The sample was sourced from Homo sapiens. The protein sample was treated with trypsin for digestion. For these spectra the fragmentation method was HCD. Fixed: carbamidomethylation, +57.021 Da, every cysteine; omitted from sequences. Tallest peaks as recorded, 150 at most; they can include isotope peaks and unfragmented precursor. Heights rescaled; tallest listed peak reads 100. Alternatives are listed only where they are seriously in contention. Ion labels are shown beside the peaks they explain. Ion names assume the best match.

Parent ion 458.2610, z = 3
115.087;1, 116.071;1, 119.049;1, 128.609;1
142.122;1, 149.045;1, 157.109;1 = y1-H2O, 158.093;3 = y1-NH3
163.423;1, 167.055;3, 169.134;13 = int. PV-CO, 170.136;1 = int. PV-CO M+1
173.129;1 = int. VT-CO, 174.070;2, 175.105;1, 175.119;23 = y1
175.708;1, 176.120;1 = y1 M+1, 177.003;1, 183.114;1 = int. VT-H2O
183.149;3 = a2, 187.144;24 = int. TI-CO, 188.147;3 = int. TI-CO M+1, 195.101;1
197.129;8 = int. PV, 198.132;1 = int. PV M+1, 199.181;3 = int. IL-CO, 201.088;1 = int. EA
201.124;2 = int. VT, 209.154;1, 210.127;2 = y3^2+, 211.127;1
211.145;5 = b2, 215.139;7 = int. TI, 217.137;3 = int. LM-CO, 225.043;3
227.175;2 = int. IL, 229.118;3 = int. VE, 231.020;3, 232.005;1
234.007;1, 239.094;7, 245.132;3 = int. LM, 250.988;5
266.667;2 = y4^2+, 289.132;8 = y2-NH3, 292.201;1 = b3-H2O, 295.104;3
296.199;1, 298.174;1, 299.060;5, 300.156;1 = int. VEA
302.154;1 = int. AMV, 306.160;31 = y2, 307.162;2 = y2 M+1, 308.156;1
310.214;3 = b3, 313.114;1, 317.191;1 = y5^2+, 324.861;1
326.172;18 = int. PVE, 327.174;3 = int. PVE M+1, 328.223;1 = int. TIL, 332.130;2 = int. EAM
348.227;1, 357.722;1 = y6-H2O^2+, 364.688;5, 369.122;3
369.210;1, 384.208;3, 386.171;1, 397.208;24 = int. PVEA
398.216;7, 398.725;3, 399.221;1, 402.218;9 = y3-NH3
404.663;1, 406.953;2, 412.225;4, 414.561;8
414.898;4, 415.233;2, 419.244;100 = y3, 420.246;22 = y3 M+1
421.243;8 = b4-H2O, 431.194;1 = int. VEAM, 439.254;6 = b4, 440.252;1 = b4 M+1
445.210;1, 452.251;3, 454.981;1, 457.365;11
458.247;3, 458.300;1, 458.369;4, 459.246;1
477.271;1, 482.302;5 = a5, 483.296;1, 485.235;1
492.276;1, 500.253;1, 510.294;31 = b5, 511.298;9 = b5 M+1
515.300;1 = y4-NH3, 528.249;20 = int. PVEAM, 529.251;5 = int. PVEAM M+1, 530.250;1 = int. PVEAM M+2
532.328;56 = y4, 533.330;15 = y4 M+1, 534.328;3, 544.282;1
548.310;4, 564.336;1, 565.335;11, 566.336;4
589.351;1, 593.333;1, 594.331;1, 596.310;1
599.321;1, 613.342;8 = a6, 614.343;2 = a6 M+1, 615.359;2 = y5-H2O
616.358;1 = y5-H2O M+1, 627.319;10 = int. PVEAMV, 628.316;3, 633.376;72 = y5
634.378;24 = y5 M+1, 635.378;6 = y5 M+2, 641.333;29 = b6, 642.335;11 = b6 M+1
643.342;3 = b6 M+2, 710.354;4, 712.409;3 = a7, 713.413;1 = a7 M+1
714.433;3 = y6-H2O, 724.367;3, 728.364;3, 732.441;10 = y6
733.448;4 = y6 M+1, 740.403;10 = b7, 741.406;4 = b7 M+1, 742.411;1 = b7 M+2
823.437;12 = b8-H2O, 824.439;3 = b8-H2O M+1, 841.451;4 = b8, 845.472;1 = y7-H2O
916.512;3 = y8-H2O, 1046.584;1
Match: LPVEAMVTILMR - 99%
Calculated monoisotopic mass: 1371.7618 Da; Matched intensity: 81%; Backbone bonds with an ion: 10 of 11; Organism: Homo sapiens; Neutral mass: 1371.761 Da